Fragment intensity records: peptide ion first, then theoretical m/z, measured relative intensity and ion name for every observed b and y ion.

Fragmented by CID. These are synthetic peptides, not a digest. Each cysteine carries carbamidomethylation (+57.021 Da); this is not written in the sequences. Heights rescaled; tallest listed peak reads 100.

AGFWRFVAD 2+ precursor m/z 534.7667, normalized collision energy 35
205.082=28% y2;
276.134=4% b3;
304.150=3% y3;
309.661=1% b5^2;
383.195=3% b6^2;
397.203=3% y6^2;
432.729=27% b7^2;
451.219=8% y4;
462.214=7% b4;
468.248=96% b8^2;
470.737=51% y7^2;
499.248=16% y8^2;
607.320=14% y5;
618.315=13% b5;
765.383=9% b6;
793.399=23% y6;
864.452=100% b7;
935.489=15% b8;
940.468=3% y7

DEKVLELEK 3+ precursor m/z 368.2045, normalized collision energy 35
147.113=19% y1;
187.090=2% b3^2;
195.123=14% y3^2;
236.624=2% b4^2;
245.077=30% b2;
259.645=10% y4^2;
276.155=13% y2;
293.166=22% b5^2;
316.187=27% y5^2;
357.687=46% b6^2;
373.172=3% b3;
389.239=72% y3;
414.229=4% b7^2;
429.768=100% y7^2;
472.240=36% b4;
478.750=8% b8^2;
494.290=21% y8^2;
518.282=59% y4;
585.324=15% b5;
631.366=7% y5;
714.367=10% b6;
730.435=2% y6

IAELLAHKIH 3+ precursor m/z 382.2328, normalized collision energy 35
156.077=3% y1;
185.128=10% b2;
267.661=1% y4^2;
303.180=2% y5^2;
314.171=1% b3;
359.722=3% y6^2;
416.264=6% y7^2;
427.255=1% b4;
480.785=100% y8^2;
516.303=61% y9^2;
534.315=2% y4;
605.352=1% y5

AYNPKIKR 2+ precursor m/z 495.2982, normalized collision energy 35
175.119=31% y1;
235.108=18% b2;
272.700=8% y4^2;
287.653=4% b5^2;
303.214=14% y2;
321.227=16% y5^2;
349.151=12% b3;
378.248=71% y6^2;
408.242=4% b7^2;
416.298=22% y3;
446.203=18% b4;
459.780=41% y7^2;
544.393=12% y4;
574.298=8% b5;
641.446=100% y5;
687.382=10% b6;
755.489=27% y6;
815.477=16% b7

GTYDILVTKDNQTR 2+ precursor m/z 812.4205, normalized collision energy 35
276.167=2% y2;
404.225=2% y3;
437.167=9% b4;
481.257=2% y8^2;
518.268=36% y4;
537.799=10% y9^2;
550.251=10% b5;
594.341=28% y10^2;
610.812=4% b11^2;
633.295=31% y5;
651.854=6% y11^2;
663.335=12% b6;
725.365=5% b13^2;
733.386=15% y12^2;
761.390=29% y6;
762.403=18% b7;
783.910=5% y13^2;
862.438=100% y7;
863.451=31% b8;
961.506=71% y8;
991.546=2% b9;
1074.590=57% y9;
1106.573=21% b10;
1187.674=7% y10;
1220.616=3% b11;
1302.701=3% y11;
1348.674=2% b12;
1449.722=7% b13

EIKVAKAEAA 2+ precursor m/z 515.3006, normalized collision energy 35
161.092=3% y2;
243.134=3% b2;
245.137=2% y5^2;
271.171=2% b5^2;
290.135=1% y3;
330.190=2% y7^2;
361.172=6% y4;
370.737=2% b7^2;
371.229=5% b3;
394.237=37% y8^2;
435.258=13% b8^2;
450.779=100% y9^2;
470.297=16% b4;
489.267=16% y5;
541.334=5% b5;
560.304=54% y6;
659.372=50% y7;
669.429=14% b6;
740.466=4% b7;
787.467=18% y8;
869.509=3% b8

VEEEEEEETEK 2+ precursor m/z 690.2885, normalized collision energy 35
229.118=21% b2;
276.155=7% y2;
358.161=7% b3;
377.203=13% y3;
382.669=2% y6^2;
447.190=2% y7^2;
487.203=17% b4;
506.246=24% y4;
511.712=5% y8^2;
576.233=15% y9^2;
616.246=21% b5;
635.288=35% y5;
640.754=10% y10^2;
745.289=13% b6;
764.331=37% y6;
874.331=11% b7;
893.373=35% y7;
1003.374=11% b8;
1022.416=41% y8;
1104.422=4% b9;
1151.459=100% y9;
1233.464=7% b10;
1280.501=7% y10

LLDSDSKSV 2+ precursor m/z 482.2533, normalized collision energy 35
205.118=4% y2;
227.175=29% b2;
342.202=10% b3;
420.245=7% y4;
423.714=3% b8^2;
425.711=2% y8^2;
429.234=3% b4;
535.272=6% y5;
544.261=4% b5;
622.304=14% y6;
631.293=1% b6;
737.331=100% y7;
759.388=7% b7;
846.420=6% b8;
850.415=5% y8

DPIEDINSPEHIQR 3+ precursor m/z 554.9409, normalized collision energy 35
213.087=4% b2;
277.164=2% y4^2;
303.178=2% y2;
326.171=10% b3;
390.212=4% y6^2;
416.262=2% y3;
433.728=7% y7^2;
455.214=10% b4;
490.749=7% y8^2;
547.291=8% y9^2;
570.241=3% b5;
604.805=54% y10^2;
669.326=100% y11^2;
682.363=10% y5;
683.325=5% b6;
725.868=48% y12^2;
779.416=6% y6;
797.368=1% b7;
866.448=3% y7;
884.400=1% b8

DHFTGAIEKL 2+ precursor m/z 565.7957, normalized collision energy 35
253.093=44% b2;
260.197=32% y2;
279.619=5% b5^2;
371.680=44% b7^2;
389.239=24% y3;
400.162=49% b3;
436.201=17% b8^2;
500.248=100% b9^2;
501.209=46% b4;
502.324=29% y4;
508.282=56% y9^2;
629.268=32% b6;
630.382=22% y6;
731.430=59% y7;
742.352=49% b7;
871.394=85% b8;
878.498=44% y8;
999.489=20% b9

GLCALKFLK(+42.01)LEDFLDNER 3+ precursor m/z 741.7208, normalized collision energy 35
304.162=4% y2;
331.143=5% b3;
395.718=2% b7^2;
397.196=1% y6^2;
402.181=5% b4;
418.204=24% y3;
452.260=3% b8^2;
515.265=16% b5;
519.230=4% y8^2;
533.231=90% y4;
537.312=41% b9^2;
575.772=14% y9^2;
593.854=25% b10^2;
643.360=10% b6;
646.315=61% y5;
658.376=59% b11^2;
660.825=22% y10^2;
715.889=61% b12^2;
717.367=14% y11^2;
789.423=70% b13^2;
790.428=28% b7;
793.384=34% y6;
845.965=100% b14^2;
854.949=18% y13^2;
903.512=67% b8;
908.411=65% y7;
911.491=10% y14^2;
947.009=53% y15^2;
960.500=18% b16^2;
1025.022=10% b17^2;
1027.025=11% y16^2;
1037.453=28% y8;
1073.618=25% b9;
1083.567=1% y17^2;
1150.537=20% y9;
1186.702=7% b10;
1315.744=3% b11;
1320.643=4% y10;
1430.771=3% b12

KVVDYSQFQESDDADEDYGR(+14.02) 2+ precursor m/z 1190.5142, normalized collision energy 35
409.219=66% y3;
442.266=29% b4;
524.246=17% y4;
605.329=10% b5;
612.798=3% b10^2;
653.289=57% y5;
692.361=10% b6;
768.316=19% y6;
820.420=19% b7;
839.353=88% y7;
864.373=1% b15^2;
888.353=3% y15^2;
954.380=96% y8;
967.488=31% b8;
969.885=2% y16^2;
986.408=1% b17^2;
1027.398=1% y17^2;
1067.940=2% b18^2;
1069.407=37% y9;
1076.932=14% y18^2;
1095.547=31% b9;
1096.451=20% b19^2;
1126.467=14% y19^2;
1156.439=100% y10;
1224.589=36% b10;
1285.481=60% y11;
1311.622=14% b11;
1413.540=29% y12;
1426.649=62% b12;
1541.675=57% b13;
1560.609=70% y13;
1612.713=9% b14;
1688.667=10% y14;
1727.740=35% b15;
1775.699=43% y15;
1856.782=5% b16;
1938.762=65% y16;
1971.809=45% b17